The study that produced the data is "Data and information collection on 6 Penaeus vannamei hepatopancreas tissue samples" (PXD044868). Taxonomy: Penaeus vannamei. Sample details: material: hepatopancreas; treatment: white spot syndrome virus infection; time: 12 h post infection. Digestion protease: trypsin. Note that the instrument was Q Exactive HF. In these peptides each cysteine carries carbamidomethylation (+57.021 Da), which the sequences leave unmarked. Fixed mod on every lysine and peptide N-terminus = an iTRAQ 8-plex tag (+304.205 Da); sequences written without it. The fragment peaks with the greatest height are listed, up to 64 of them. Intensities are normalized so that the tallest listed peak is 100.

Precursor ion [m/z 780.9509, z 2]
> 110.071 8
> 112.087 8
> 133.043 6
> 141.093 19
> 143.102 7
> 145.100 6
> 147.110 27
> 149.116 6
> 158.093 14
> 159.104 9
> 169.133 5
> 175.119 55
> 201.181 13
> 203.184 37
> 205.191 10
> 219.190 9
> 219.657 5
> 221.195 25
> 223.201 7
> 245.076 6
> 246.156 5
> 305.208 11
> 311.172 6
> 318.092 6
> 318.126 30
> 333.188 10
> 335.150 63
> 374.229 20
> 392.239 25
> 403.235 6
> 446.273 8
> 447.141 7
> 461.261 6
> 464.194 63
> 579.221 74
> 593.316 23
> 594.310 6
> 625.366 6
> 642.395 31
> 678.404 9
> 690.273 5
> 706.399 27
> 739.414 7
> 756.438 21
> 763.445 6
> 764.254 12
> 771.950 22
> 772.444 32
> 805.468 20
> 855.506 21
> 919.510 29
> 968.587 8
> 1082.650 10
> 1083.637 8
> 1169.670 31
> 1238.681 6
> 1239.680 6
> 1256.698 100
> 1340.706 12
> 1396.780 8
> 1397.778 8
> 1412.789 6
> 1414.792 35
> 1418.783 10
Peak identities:
175.119,y1 +R
246.156,y2 +A
333.188,y3 +S
446.273,y4 +L
642.395,y6 +PV
756.438,y7 +N
855.506,y8 +V
968.587,y9 +L
1169.670,y11 +SN
392.239,b1 +S
593.316,b3 +SN
706.399,b4 +L
805.468,b5 +V
919.510,b6 +N
158.093,y1-NH3
625.366,y6-NH3
739.414,y7-NH3
461.261,b2-H2O
678.404,a4
771.950,prec-H2O²⁺
772.444,prec-NH3²⁺
311.172,internal VNP
112.087,immonium R-NH3
Best candidate: SSNLVNPVLSAR
Probability: 50%
Other candidates: SSNIVNPVLSAR, 50%
Mass alone cannot separate the I and L versions.